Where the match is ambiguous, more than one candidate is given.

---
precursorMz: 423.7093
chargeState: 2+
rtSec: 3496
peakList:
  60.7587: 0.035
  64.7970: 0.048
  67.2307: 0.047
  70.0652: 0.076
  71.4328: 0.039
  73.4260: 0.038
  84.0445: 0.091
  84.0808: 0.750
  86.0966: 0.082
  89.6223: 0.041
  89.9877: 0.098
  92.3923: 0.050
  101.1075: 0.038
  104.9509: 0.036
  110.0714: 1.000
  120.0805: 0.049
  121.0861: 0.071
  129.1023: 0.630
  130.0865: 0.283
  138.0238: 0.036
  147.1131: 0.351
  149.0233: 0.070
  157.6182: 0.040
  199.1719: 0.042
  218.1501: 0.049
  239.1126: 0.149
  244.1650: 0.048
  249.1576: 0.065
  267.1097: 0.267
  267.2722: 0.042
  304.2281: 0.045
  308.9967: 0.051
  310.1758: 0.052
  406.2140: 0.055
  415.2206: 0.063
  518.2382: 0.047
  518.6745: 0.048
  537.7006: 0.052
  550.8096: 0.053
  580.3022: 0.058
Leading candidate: HEFSQAK
Est. probability: 0.75
Could also be: other (0.25)
Peaks accounted for: 110.0714 -> imm. H; 84.0808 -> imm. K-NH3; 129.1023 -> y1-H2O; 147.1131 -> y1; 130.0865 -> y1-NH3; 267.1097 -> b2; 239.1126 -> a2; 84.0445 -> imm. E-H2O; 580.3022 -> y5; 120.0805 -> imm. F; 218.1501 -> y2; 101.1075 -> imm. K

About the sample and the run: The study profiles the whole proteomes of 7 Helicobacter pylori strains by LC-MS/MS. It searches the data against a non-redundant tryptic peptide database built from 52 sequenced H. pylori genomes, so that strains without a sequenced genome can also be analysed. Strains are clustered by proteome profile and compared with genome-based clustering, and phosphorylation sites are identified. Conditions of this sample: organism: Helicobacter pylori. Proteolysis was carried out with trypsin.